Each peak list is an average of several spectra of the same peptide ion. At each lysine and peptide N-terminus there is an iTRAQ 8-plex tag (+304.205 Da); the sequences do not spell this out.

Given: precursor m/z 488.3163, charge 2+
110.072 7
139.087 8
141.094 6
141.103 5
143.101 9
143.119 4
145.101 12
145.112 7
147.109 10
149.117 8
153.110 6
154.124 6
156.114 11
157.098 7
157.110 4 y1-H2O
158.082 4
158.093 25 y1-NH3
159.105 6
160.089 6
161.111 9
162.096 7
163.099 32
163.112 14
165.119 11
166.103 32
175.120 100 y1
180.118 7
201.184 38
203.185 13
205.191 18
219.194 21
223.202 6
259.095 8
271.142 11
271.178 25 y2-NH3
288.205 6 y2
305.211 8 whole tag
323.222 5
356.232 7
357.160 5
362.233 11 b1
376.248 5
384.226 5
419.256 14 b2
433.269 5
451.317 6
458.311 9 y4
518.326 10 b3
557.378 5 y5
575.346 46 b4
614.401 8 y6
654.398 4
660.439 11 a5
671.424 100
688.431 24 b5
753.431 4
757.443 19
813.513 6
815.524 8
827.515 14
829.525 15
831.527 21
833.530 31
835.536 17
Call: GGVGILR
How sure: 0.99
Alternative assignments: none found
Modifications: only the fixed ones
Calculated mass: 974.6180 Da
Backbone bonds with an ion: 6 of 6
Protein: tRNA modification GTPase MnmE (mnmE, P25522)
Order not fixed by the main ion series: none

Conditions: Species sampled: Escherichia coli. The fragments were produced by HCD.